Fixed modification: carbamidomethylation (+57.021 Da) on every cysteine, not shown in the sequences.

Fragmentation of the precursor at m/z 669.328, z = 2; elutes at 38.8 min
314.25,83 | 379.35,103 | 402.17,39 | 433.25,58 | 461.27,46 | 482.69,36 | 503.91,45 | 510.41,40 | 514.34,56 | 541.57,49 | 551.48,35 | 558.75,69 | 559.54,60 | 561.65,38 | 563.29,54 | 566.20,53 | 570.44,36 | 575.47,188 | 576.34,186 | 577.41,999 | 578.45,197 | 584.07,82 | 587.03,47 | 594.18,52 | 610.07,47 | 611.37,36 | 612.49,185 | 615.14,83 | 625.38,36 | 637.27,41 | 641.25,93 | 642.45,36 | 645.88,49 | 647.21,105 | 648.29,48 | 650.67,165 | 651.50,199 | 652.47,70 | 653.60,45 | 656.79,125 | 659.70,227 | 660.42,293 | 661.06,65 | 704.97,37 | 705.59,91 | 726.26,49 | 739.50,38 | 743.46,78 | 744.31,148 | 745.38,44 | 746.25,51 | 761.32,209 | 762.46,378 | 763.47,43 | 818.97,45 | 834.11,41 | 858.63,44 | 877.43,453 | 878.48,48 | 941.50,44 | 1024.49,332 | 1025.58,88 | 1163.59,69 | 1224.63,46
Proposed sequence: IGE[+14.0157]FDGQPTGFR - good
Modifications: methylation on E3 | Molecular formula: C60H88N16O19 | Calculated monoisotopic mass: 1336.6412 Da | Bonds covered: 9 of 11 | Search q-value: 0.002 | Measured neutral mass: 1336.641 Da | Order not fixed by the main ion series: G2-E3, G10-F11
Labelled peaks: y5 (577.41), y8 (877.43), y7 (762.46), y9 (1024.49), precursor-H2O(2+) (660.42), b7 (761.32), y5 13C (578.45), y10-H2O(2+) (575.47), b7-NH3 or y7-H2O (744.31), y3 (379.35), y6 (705.59), y9 13C (1025.58), b3 (314.25), b7-H2O (743.46), b11 (1163.59), a4 (433.25), y8 13C (878.48), y11 (1224.63), b4 (461.27), b8 (858.63), b9-H2O (941.50), y7 13C (763.47)

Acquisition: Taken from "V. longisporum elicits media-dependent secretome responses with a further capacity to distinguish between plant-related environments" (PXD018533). The specimen is from Verticillium longisporum. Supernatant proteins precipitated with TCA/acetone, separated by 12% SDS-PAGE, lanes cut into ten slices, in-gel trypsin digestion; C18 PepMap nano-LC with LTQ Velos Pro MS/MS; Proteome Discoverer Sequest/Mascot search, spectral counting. The sample: strain: Vl43; material: culture supernatant (exoproteome); medium: simulated xylem medium; time: 4 days in test medium after 4 days pre-culture. Proteins were subjected to digestion with trypsin. Acquired on LTQ Orbitrap Velos with CID. Fragment masses are of low resolution, good to about 0.5 m/z.